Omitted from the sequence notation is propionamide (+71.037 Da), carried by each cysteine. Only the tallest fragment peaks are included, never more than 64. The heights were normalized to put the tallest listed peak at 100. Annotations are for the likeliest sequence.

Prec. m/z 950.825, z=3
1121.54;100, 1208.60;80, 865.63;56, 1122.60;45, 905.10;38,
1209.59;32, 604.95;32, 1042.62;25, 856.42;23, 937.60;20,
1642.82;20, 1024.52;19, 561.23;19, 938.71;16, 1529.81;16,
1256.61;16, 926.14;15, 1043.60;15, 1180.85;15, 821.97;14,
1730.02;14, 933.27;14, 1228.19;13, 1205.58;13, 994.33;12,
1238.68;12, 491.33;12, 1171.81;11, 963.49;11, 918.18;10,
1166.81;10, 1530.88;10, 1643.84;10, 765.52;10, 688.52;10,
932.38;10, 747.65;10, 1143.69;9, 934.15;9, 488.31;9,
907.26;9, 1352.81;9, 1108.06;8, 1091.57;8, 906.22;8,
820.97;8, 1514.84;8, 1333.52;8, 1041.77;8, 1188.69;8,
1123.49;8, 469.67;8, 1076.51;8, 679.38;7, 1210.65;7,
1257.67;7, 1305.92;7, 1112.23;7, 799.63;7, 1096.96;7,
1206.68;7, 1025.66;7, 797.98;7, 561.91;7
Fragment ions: 491.33: y5 | 937.60: y9 | 1024.52: y10 +S | 1121.54: y11 +P | 561.23: y11 2+ | 1208.60: y12 +S | 604.95: y12 2+ | 747.65: y15 2+ +GDI | 797.98: y16 2+ +T | 905.10: y18 2+ +TI | 856.42: b9 | 1042.62: b11 +SV | 1143.69: b12 +T | 1256.61: b13 +I | 679.38: b14 2+ +T | 1529.81: b16 +GD | 765.52: b16 2+ | 1642.82: b17 +I | 821.97: b17 2+ | 1730.02: b18 +S | 865.63: b18 2+ | 1180.85: b24 2+ | 1352.81: b28 2+ | 1238.68: b13-H2O | 1171.81: b24-H2O 2+ | 1025.66: y10 isotope | 1043.60: b11 isotope | 1122.60: y11 isotope | 1209.59: y12 isotope | 1257.67: b13 isotope | 1530.88: b16 isotope | 1643.84: b17 isotope
Rank 1: LVALEDGGTSVTITGDISPSPSYVSLGSK
P(correct): 0.90
Also possible: -
Elemental formula: C124H204N30O46
Intensity explained: 71%
Bond coverage: 12 of 28
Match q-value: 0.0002
Observed mass: 2849.453 Da
Stretches of unproven order: L1-T9, S10-V11, G15-D16, P21-V24, S25-S28

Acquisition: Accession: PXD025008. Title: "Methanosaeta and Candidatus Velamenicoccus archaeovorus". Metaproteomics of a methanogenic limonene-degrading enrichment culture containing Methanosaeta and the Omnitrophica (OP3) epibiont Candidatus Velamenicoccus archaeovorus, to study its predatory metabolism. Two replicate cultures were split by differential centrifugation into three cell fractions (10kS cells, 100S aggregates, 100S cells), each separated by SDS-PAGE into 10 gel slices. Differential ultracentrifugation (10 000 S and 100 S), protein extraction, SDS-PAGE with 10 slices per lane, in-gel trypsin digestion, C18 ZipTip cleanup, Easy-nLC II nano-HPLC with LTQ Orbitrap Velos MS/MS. Sample conditions: run type: fraction series; organism: Methanosaeta and Candidatus Velamenicoccus archaeovorus (enrichment culture); material: cells; medium: methanogenic medium with limonene as carbon source; extract: 10 000 S pellet (10kS cells); fraction: gel slice 02. Proteins were digested with trypsin. Recorded with CID fragmentation (instrument: LTQ Orbitrap Velos). Expect fragment mass errors of up to 0.5 m/z.